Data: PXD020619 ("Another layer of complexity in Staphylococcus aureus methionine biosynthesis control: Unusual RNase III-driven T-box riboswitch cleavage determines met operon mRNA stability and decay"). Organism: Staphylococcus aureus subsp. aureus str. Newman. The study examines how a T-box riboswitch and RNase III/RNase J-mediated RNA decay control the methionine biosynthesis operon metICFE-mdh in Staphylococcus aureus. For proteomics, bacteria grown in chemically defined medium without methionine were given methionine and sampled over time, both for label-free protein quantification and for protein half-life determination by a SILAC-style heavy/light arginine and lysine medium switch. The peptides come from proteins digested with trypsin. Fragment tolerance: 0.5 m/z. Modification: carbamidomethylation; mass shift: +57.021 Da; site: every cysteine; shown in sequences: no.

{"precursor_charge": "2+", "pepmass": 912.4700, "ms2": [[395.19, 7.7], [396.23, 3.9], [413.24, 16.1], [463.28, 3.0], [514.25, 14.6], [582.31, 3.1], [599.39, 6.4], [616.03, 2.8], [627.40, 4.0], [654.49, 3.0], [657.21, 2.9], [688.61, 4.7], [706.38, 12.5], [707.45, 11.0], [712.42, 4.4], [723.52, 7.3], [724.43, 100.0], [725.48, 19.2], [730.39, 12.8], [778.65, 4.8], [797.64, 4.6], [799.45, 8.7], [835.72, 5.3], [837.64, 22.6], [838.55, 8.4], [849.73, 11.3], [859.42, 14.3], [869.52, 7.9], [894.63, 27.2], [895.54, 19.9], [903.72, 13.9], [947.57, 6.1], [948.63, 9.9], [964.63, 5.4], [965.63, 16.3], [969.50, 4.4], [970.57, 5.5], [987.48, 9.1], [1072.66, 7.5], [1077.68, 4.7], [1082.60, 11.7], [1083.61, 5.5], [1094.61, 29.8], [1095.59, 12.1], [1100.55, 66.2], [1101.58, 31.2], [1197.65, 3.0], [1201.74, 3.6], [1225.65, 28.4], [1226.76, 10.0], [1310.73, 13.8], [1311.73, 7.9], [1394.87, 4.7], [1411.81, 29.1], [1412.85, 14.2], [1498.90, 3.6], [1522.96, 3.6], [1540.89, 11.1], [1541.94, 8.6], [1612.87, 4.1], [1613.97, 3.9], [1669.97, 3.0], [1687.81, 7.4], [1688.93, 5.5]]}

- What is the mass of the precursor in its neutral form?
  (m/z − 1.00728) × 2 = 1822.925 Da.

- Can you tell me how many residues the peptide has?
  Length: 15 residues.

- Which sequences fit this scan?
  1) K[Label:13C(6)15N(2)]FEWMEQLPLTSNGK[Label:13C(6)15N(2)], 0.99

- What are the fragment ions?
  724.43: y7+, 1100.55: b8+, 1101.58: b8+ 13C, 1094.61: y10+, 1411.81: y12+ or b11+, 1225.65: y11+, 837.64: y8+, 725.48: y7+ 13C, 965.63: y9+, 413.24: y4+ or b3+, 514.25: y5+, 859.42: b6+, 903.72: precursor-H2O++, 1310.73: b10+, 730.39: b5+, 1095.59: y10+ 13C, 1082.60: b8-H2O+, 1540.89: y13+, 1226.76: y11+ 13C, 948.63: y9-NH3+, 987.48: b7+, 1541.94: y13+ 13C, 838.55: y8+ 13C, 1311.73: b10+ 13C, 1072.66: a8+, 1687.81: y14+, 599.39: b4+, 947.57: y9-H2O+, 970.57: b7-NH3+, 1688.93: y14+ 13C, 1077.68: y10-NH3+, 969.50: b7-H2O+, 712.42: b5-H2O+, 1612.87: b13+, 627.40: y6+, 1613.97: b13+ 13C, 1498.90: b12+, 582.31: b4-NH3+, 1197.65: b9+

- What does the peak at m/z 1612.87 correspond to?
  What appears at m/z 1612.87 is b13+, namely the first 13 residues (KFEWMEQLPLTSN), charge 1+.